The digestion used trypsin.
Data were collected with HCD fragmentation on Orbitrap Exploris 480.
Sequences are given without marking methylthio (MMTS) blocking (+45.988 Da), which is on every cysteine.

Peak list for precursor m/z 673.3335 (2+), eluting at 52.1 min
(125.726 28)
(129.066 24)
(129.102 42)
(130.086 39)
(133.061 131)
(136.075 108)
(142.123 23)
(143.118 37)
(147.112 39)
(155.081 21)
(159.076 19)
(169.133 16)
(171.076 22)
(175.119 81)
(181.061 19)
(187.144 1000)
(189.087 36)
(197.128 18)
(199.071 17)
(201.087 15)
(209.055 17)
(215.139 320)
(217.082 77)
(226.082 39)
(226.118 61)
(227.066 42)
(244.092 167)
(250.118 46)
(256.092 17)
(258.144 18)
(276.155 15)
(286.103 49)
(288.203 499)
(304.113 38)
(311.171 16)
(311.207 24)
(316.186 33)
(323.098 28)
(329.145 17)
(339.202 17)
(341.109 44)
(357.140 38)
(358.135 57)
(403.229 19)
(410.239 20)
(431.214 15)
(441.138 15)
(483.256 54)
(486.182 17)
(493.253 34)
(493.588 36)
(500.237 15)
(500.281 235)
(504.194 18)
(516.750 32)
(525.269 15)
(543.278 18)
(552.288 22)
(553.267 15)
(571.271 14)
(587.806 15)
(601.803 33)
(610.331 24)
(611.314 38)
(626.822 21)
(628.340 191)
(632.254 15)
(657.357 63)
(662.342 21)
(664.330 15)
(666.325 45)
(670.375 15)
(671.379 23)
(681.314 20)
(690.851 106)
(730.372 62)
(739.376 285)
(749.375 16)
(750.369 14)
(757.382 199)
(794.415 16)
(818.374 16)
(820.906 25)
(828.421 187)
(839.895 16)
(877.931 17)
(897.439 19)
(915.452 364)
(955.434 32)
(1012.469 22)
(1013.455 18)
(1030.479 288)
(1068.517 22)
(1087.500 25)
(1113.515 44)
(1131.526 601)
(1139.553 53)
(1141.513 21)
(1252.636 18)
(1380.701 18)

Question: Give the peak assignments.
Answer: 159.076 [int SA] | 175.119 [y1] | 187.144 [a2] | 189.087 [int TD-CO] | 197.128 [b2-H2O] | 199.071 [int TD-H2O] | 201.087 [int AE] | 215.139 [b2] | 217.082 [int TD] | 226.118 [int QP] | 286.103 [int TDS-H2O] | 288.203 [y2] | 304.113 [int TDS] | 316.186 [b3] | 329.145 [int AEQ] | 403.229 [y3] | 431.214 [b4] | 483.256 [y4-NH3] | 500.237 [b5-H2O] | 500.281 [y4] | 571.271 [b6-H2O] | 610.331 [y5-H2O] | 611.314 [y5-NH3] | 628.340 [y5] | 664.330 [prec-H2O++] | 739.376 [y6-H2O] | 757.382 [y6] | 828.421 [y7] | 897.439 [y8-H2O] | 915.452 [y8] | 1012.469 [y9-H2O] | 1013.455 [y9-NH3] | 1030.479 [y9] | 1113.515 [y10-H2O] | 1131.526 [y10]

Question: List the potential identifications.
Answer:
1. TLTDSAEQPDLR (99%)

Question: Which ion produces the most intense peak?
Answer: m/z 187.144 corresponds to a2, i.e. the first 2 residues (TL), charge 1+, minus CO.

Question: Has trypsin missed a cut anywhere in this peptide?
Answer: None present.